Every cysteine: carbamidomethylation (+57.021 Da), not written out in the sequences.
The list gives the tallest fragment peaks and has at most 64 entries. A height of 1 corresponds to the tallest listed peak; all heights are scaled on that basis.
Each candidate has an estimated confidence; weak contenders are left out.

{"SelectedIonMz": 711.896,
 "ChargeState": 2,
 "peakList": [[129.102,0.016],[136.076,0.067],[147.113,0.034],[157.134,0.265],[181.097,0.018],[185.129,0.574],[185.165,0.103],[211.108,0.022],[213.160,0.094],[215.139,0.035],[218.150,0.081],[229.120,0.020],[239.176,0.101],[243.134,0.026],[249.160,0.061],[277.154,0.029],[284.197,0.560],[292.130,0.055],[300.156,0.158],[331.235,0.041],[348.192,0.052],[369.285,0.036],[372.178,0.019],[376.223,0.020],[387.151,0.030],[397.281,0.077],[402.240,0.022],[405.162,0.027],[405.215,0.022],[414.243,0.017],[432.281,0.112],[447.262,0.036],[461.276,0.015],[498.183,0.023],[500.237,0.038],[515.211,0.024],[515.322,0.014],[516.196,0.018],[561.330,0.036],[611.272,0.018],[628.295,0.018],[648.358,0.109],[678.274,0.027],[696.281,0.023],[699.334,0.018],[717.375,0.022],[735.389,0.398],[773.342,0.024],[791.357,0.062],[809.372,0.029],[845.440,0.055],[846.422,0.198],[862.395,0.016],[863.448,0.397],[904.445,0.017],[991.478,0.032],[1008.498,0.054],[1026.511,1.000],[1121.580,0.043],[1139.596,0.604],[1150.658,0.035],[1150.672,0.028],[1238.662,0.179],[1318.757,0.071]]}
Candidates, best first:
1. ALVLYQSSETIAK, 99%
Mods: none
Elemental formula: C64H107N15O21
Backbone bonds with an ion: 11 of 12
From protein: RRP12-like protein (LOC113502798, A0A7E5WHR7)
Organism: Trichoplusia ni
Neutral mass: 1421.777 Da
Ions assigned: 147.113 is y1 +K, 218.150 is y2 +A, 331.235 is y3 +I, 432.281 is y4 +T, 561.330 is y5 +E, 648.358 is y6 +S, 735.389 is y7 +S, 863.448 is y8 +Q, 1026.511 is y9 +Y, 1139.596 is y10 +L, 1238.662 is y11 +V, 185.129 is b2 +AL, 284.197 is b3 +V, 397.281 is b4 +L, 129.102 is y1-H2O, 717.375 is y7-H2O, 846.422 is y8-NH3, 1008.498 is y9-H2O, 1121.580 is y10-H2O, 845.440 is b8-NH3, 157.134 is a2, 369.285 is a4, 185.165 is int(LV-CO), 213.160 is int(LV), 215.139 is int(TI), 249.160 is int(LY-CO), 277.154 is int(LY), 292.130 is int(YQ), 376.223 is int(VLY), 405.162 is int(SSET), 405.215 is int(LYQ), 136.076 is imm Y

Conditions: Species listed for the study: Spodoptera frugiperda and Trichoplusia ni. Experimental condition: strain: High Five; material: cells; extract: tryptic peptides, high pH reversed-phase prefractionated; method: MaxQuant Andromeda peak list, HCD FTMS. Digested with trypsin. Where isotope peaks gave a fragment's charge, it was converted to its singly charged m/z.